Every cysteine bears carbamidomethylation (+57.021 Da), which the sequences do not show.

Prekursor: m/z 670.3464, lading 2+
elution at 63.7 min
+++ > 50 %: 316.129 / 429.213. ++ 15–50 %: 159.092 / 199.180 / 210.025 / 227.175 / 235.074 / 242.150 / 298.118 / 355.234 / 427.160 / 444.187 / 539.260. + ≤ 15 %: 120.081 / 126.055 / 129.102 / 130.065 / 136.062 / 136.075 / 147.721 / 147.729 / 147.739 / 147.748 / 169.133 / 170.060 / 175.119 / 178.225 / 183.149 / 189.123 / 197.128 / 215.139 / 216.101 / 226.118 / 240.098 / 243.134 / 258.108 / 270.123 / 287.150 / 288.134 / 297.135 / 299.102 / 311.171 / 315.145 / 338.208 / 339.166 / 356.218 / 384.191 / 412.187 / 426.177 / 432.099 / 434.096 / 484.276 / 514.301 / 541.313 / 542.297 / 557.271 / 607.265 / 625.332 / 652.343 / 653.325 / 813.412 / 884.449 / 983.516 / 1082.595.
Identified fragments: 813.412 y7, 884.449 y8, 983.516 y9, 1082.595 y10, 258.108 b2, 129.102 y1-H2O, 240.098 b2-H2O, 339.166 b3-H2O, 120.081 immonium F
Assignment: EQVVAGTN(+0.98)FFVK (prob. 70%)
Measured neutral mass: 1338.678 Da

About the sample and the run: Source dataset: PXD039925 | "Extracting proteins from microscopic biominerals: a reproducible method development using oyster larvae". Source species: Magallana hongkongensis. Experimental condition: material: larval shell; time: larva. The protease used was trypsin. Instrument: Orbitrap Fusion Lumos, HCD.